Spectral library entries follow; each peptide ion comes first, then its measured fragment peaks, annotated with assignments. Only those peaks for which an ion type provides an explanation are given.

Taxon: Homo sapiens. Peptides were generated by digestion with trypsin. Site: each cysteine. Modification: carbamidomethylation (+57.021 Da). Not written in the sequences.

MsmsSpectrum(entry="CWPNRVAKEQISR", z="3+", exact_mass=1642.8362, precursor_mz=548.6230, Mz=np.array([319.122, 368.207, 486.268, 571.285, 592.337, 632.339, 640.369, 640.863, 649.373, 742.416, 760.432, 831.472]), rel_int=np.array([792, 118, 180, 110, 245, 169, 169, 346, 1000, 158, 239, 194]), annotation=["a(2)", "int(PNR)", "y(4)-NH3", "b(9) 2+", "y(10)-NH3 2+", "y(5)", "y(11)-H2O 2+", "y(11)-NH3 2+", "y(11) 2+", "y(12) 2+", "y(6)", "y(7)"])
P(correct): 0.99